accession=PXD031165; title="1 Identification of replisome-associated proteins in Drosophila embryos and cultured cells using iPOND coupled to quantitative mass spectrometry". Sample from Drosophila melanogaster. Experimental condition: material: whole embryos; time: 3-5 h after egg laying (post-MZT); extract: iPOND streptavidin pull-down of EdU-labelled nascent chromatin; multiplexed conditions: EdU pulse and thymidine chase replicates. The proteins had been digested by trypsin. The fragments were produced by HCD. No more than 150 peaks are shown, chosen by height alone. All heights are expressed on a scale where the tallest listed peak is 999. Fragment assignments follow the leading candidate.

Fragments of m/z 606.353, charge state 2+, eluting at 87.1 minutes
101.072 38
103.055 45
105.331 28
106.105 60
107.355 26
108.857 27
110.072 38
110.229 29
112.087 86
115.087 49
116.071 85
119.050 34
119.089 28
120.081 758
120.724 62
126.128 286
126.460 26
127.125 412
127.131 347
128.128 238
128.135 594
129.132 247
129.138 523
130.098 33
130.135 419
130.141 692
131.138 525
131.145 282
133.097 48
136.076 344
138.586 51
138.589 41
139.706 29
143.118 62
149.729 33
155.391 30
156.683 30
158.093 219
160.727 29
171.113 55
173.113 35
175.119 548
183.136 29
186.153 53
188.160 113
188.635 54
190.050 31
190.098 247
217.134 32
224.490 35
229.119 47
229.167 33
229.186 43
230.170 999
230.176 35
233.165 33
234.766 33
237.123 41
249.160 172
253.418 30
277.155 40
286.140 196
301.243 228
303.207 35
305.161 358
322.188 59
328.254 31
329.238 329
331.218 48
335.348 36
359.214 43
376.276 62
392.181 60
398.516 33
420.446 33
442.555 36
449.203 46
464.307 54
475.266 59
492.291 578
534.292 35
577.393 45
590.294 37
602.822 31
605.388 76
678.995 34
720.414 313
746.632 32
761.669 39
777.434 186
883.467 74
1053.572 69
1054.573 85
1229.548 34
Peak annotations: 175.119 y1 +R, 322.188 y2 +F, 492.291 y4 +GL, 883.467 y7 +YLD, 329.238 b1 +(tmt)-V, 720.414 b4 +YLD, 777.434 b5 +G, 158.093 y1-NH3, 305.161 y2-NH3, 475.266 y4-NH3, 590.294 y5-NH3, 301.243 a1, 464.307 a2, 577.393 a3, 143.118 GL-CO internal, 171.113 GL internal, 229.119 LD internal, 249.160 YL-CO internal, 277.155 YL internal, 286.140 LDG internal, 392.181 YLD internal, 449.203 YLDG internal, 112.087 immonium R-NH3, 120.081 immonium F, 136.076 immonium Y, 230.170 tag ion, 126.128 tag reporter, 127.125 tag reporter, 127.131 tag reporter, 128.128 tag reporter, 128.135 tag reporter, 129.132 tag reporter, 129.138 tag reporter, 130.135 tag reporter, 130.141 tag reporter, 131.138 tag reporter, 131.145 tag reporter
Top hit: (tmt)-VYLDGLFR
Est. probability: 0.98
Mods: a TMT 6/10/11-plex tag on the N-terminus
Theoretical neutral mass: 1210.6913 Da
Explained intensity: 80%
Backbone bonds with an ion: 5 of 7
Stretches of unproven order: Y2-D4